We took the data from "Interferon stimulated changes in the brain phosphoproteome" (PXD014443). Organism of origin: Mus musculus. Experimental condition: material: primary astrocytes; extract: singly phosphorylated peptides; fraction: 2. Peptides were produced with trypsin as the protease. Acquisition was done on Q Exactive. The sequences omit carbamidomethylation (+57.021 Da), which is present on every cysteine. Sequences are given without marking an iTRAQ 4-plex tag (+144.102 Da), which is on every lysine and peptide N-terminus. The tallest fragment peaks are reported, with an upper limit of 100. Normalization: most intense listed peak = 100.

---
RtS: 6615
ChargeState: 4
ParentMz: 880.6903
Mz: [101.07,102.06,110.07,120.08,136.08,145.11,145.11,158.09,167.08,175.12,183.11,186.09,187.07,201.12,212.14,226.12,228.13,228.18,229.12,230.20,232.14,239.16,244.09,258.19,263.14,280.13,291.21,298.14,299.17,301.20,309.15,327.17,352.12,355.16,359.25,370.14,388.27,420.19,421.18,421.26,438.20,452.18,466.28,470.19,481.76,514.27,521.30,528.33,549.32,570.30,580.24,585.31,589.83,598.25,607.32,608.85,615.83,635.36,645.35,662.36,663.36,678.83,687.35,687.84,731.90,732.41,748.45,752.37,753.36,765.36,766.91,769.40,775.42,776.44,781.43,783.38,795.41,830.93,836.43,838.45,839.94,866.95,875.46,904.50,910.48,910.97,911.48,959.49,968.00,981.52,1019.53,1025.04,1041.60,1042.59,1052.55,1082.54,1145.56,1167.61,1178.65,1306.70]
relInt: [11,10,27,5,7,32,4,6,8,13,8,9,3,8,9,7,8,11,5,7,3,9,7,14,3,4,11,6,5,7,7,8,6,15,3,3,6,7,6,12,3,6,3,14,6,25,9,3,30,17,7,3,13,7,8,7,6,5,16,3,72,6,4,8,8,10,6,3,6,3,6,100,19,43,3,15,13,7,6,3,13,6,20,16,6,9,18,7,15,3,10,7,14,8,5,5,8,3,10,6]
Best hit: IYQNIQDGS[+79.9663]LDLNAAESGVQHKPSAPQGGR as its M+1 isotope (45%) or IYQNIQDGS[+79.9663]LDLDAAESGVQHKPSAPQGGR (45%)
More than one sequence is compatible with the scan.
Neutral mass: 3518.732 Da (M+1 peak)
Fragment matches for the leading candidate: 101.07 immonium Q, 102.06 immonium E, 110.07 immonium H, 136.08 immonium Y, 145.11 cleaved tag, 158.09 y1-NH3, 175.12 y1, 186.09 NA internal, 201.12 LD-CO internal, 226.12 PQ internal, 228.13 NI internal, 229.12 LD internal, 230.20 a1, 232.14 y2, 244.09 QD internal, 258.19 b1, 299.17 LNA internal, 421.26 b2, 514.27 y5, 521.30 y9++, 528.33 KPSA internal, 549.32 b3, 585.31 y6, 589.83 y10++, 635.36 a4, 645.35 b4-H2O, 663.36 b4, 731.90 y13++, 732.41 y13++ iso1, 748.45 a5, 752.37 y8-NH3, 753.36 y8-NH3 iso1, 766.91 y14-NH3++, 769.40 y8, 775.42 y14++, 776.44 b5, 830.93 y15-H2O++, 839.94 y15++, 866.95 y16-NH3++, 875.46 y16++, 904.50 b6, 910.97 y17++, 911.48 y17++ iso1, 959.49 y18-NH3++, 968.00 y18++, 1019.53 b7, 1041.60 y9, 1145.56 b9-H3PO4, 1178.65 y10, 1306.70 y11